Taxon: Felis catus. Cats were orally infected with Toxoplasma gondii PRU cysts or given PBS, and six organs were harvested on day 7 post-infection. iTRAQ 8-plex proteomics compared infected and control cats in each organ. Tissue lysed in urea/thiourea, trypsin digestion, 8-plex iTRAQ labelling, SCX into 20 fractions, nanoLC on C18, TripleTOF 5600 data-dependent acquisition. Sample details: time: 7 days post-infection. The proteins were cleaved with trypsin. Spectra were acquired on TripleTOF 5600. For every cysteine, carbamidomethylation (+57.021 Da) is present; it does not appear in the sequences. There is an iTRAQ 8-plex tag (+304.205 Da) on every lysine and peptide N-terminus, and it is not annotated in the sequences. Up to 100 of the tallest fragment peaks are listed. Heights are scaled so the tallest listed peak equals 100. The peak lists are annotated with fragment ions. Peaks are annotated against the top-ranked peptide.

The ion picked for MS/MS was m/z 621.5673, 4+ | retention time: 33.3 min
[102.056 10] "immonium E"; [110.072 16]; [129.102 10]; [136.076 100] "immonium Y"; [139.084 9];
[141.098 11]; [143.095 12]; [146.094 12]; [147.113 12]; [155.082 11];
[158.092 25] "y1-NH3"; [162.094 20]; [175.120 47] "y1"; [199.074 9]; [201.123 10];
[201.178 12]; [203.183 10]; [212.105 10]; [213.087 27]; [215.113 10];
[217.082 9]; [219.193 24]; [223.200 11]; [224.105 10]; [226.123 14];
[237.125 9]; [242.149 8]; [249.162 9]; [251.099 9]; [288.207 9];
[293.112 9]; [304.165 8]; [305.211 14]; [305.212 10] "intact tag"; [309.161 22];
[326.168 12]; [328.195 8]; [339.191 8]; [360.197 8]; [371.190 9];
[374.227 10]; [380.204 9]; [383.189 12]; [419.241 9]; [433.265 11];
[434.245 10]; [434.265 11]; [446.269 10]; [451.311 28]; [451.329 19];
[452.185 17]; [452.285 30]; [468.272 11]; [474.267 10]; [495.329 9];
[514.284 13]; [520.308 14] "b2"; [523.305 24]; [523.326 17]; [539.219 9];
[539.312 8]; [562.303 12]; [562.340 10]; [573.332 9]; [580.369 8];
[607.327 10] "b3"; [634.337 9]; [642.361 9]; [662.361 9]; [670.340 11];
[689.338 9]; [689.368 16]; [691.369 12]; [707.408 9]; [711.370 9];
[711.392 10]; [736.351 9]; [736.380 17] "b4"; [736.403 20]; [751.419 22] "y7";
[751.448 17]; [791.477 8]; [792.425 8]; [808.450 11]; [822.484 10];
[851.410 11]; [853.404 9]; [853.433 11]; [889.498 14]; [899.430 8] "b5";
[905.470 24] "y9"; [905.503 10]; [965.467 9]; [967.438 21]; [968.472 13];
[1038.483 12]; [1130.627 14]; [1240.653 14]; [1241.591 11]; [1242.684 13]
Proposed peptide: SQSEYEPDIPQPGLGYSGVR (0.55)